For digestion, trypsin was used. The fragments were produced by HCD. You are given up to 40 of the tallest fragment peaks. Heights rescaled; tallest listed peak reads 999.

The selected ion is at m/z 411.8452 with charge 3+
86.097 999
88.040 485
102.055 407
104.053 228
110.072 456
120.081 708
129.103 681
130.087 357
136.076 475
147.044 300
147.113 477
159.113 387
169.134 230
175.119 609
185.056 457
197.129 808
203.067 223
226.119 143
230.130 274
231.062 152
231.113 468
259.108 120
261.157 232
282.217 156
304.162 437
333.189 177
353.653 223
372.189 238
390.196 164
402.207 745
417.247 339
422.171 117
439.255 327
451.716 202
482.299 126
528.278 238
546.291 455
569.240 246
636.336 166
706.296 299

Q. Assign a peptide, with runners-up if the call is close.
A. DDTPVHFC[Carbamidomethyl]DK (high, 99%)

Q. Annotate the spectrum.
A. y1 147.113; y3 422.171; y4 569.240; y5 706.296; y5++ 353.653; y7++ 451.716; b2 231.062; y1-H2O 129.103; y1-NH3 130.087; a1 88.040; a2 203.067; imm. H 110.072; imm. F 120.081

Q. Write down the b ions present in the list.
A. b2.